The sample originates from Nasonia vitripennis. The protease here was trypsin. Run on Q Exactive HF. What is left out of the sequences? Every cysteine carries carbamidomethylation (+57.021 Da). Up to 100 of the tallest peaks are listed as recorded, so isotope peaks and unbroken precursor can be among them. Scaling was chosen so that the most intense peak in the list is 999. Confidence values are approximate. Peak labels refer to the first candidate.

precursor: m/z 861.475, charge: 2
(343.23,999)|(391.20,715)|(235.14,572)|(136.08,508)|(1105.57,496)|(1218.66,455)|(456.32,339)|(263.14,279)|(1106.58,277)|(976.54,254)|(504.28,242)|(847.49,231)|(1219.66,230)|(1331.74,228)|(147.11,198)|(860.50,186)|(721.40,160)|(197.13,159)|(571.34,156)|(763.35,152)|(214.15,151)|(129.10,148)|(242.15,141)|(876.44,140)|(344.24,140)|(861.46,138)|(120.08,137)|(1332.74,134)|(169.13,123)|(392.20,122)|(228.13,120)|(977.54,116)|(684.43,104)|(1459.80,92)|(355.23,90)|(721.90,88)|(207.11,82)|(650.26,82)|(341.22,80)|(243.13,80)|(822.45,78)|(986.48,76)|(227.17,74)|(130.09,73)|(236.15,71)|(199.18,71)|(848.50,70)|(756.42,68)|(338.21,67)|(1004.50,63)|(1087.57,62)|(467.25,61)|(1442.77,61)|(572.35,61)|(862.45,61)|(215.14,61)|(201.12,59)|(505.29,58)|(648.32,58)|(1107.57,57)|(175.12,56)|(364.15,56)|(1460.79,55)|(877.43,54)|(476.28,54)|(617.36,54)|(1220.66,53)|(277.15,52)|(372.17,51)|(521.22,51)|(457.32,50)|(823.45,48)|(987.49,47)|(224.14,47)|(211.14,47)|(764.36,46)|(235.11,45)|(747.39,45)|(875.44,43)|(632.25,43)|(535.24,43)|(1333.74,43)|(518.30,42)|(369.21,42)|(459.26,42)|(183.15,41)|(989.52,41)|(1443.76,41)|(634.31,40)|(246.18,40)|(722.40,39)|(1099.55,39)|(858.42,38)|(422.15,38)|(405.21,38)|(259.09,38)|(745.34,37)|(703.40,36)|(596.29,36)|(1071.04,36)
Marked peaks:
129.10: y1-H2O
130.09: y1-NH3
136.08: immonium Y
147.11: y1
169.13: int PV-CO
183.15: int IP-CO
197.13: int PV
199.18: int LL-CO
211.14: int IP
214.15: int QL-CO
215.14: int LE-CO
227.17: int LL
228.13: int VQ
235.14: a2
236.15: a2 13C
242.15: int QL
243.13: int LE
246.18: y2
259.09: int EE
263.14: b2
277.15: int YL
341.22: int VQL
343.23: y3
344.24: y3 13C
355.23: int QLL
372.17: int LEE
391.20: b3
422.15: int EEY
456.32: y4
457.32: y4 13C
504.28: b4
505.29: b4 13C
521.22: int EYLD
535.24: int LEEY
571.34: y5
572.35: y5 13C
617.36: b5
684.43: y6
721.40: y12-H2O(2+)
721.90: y12-H2O(2+) 13C
722.40: y12-H2O(2+) 13C2
847.49: y7
848.50: y7 13C
858.42: b7-NH3
875.44: b7
976.54: y8
977.54: y8 13C
1087.57: y9-H2O
1105.57: y9
1106.58: y9 13C
1107.57: y9 13C2
1218.66: y10
1219.66: y10 13C
1220.66: y10 13C2
1331.74: y11
1332.74: y11 13C
1333.74: y11 13C2
1442.77: y12-NH3
1459.80: y12
Best match: YVQLLEEYLDIPVK
Reliability: firm
Mods: none
Elemental formula: C82H128N16O24
Calculated monoisotopic mass: 1720.9287 Da
Matched intensity: 78%
Cleavages seen: 12 of 13
Protein match: Adenylosuccinate synthetase (100116750, A0A7M7G2D9)
Position in protein: 428-441
Observed mass: 1720.935 Da